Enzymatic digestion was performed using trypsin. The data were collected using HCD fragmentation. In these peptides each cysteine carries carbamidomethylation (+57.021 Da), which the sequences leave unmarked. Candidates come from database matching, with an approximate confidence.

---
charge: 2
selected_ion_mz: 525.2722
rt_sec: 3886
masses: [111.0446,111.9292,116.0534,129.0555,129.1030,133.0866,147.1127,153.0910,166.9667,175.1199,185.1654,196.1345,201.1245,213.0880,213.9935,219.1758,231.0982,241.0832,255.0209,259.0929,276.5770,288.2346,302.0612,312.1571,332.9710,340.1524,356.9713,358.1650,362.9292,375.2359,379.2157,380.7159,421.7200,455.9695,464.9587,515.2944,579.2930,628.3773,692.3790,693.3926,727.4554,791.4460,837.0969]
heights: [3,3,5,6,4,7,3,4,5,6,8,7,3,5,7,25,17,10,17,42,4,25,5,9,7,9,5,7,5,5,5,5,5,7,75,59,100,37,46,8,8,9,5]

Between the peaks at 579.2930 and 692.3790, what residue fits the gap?
gap=113.0860; residue=leucine or isoleucine (L/I); residue mass=113.0841

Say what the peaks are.
y1 +R	175.1199
y3 +VT	375.2359
y5 +GM[Oxidation]	579.2930
y6 +I	692.3790
y7 +V	791.4460
b2 +EE	259.0929
b3 +V	358.1650
y5-CH4SO	515.2944
y6-CH4SO	628.3773
b2-H2O	241.0832
b3-H2O	340.1524
a2	231.0982

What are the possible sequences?
EEVIGM[Oxidation]VTR
P(correct): 99%
Lower-ranked matches: -

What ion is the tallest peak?
That peak, m/z 579.2930, is y5: the last 5 residues (GMVTR), charge 1+.

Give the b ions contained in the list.
b2 and b3.

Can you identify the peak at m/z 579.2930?
The peak at m/z 579.2930 is assigned to y5, which represents the last 5 residues (GMVTR), charge 1+.